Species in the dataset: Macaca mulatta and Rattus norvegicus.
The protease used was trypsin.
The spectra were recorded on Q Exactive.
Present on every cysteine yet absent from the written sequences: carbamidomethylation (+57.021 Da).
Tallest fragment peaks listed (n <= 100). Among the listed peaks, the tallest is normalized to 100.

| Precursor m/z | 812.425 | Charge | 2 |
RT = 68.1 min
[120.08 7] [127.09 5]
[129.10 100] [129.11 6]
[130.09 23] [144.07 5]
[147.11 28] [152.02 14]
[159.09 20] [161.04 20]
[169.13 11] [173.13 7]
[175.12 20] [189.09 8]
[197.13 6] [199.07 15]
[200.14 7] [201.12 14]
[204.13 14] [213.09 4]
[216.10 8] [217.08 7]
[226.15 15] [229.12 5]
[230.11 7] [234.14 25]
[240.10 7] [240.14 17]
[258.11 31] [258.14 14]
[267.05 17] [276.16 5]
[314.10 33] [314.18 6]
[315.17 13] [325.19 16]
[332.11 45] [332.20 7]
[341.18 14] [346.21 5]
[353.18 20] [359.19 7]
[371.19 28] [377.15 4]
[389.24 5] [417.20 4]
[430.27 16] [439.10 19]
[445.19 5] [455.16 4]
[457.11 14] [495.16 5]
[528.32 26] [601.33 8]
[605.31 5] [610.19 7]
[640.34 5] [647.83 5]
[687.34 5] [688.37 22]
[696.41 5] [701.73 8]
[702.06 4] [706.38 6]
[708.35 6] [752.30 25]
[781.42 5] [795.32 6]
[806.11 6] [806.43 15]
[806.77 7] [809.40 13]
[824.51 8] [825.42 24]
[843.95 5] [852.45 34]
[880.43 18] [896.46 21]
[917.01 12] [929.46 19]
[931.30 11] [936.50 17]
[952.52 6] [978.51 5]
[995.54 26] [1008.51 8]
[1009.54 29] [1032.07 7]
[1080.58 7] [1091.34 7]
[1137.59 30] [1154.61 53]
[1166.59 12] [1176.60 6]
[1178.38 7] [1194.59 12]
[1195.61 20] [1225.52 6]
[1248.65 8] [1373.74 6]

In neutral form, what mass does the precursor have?
Neutral mass = 2 × (m/z − 1.00728) = 1622.835 Da.

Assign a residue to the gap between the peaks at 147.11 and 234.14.
That is a gap of 87.03, so it matches serine (S) (residue mass 87.03).

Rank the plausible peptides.
GSLTQGALAHSGNPVSK 0.99

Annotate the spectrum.
129.10 is y(1)-H2O; 130.09 is y(1)-NH3; 147.11 is y(1); 234.14 is y(2); 240.14 is b(3)-H2O; 258.14 is b(3); 341.18 is b(4)-H2O; 359.19 is b(4); 430.27 is y(4); 601.33 is y(6); 687.34 is b(15)-NH3++; 688.37 is y(7); 781.42 is b(9)-H2O; 825.42 is y(8); 896.46 is y(9); 936.50 is b(10); 1009.54 is y(10); 1080.58 is y(11); 1137.59 is y(12); 1166.59 is a(13); 1194.59 is b(13); 1248.65 is y(13)-NH3

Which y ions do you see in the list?
y1, y2, y4, y6, y7, y8, y9, y10, y11 and y12.

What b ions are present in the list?
b3, b4, b10 and b13.